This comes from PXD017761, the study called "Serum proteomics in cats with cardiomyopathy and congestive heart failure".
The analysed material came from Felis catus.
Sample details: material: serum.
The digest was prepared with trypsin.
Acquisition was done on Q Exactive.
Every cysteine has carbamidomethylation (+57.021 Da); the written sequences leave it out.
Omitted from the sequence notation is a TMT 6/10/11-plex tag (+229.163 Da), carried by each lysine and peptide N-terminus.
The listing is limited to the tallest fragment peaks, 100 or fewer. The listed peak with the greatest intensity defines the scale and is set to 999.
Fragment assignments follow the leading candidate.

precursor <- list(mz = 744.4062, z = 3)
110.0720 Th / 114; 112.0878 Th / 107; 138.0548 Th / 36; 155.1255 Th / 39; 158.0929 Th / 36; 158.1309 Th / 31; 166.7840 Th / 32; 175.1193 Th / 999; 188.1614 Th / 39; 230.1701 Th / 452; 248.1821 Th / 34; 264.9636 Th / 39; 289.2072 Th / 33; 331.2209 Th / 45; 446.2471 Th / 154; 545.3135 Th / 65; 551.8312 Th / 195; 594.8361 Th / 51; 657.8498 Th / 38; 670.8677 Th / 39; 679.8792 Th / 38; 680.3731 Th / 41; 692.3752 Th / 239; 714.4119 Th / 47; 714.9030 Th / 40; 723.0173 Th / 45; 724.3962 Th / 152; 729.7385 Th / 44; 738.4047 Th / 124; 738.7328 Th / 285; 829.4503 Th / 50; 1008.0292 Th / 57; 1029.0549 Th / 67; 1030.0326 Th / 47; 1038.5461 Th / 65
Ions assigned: 112.09 is immonium R-NH3, 158.09 is y1-NH3, 175.12 is y1, 230.17 is cleaved tag, 289.21 is a1, 331.22 is y2, 446.25 is b2, 545.31 is b3, 551.83 is b6(2+), 714.41 is b9(2+), 738.40 is p-H2O(3+), 738.73 is p-NH3(3+), 829.45 is b11(2+), 1029.05 is b14(2+)
Top candidate: SEVAEKPVETENERR [99%]
Formula: C88[13C]8H161N25[15N]2O33 | Cleavages seen: 7 of 14 | From protein: Inter-alpha-trypsin inhibitor heavy chain 4 (ITIH4, A0ABI7XZM6) | Location: 656-670 | Order not fixed by the main ion series: S1-E2, A4-K6, P7-E9, T10-E11, N12-E13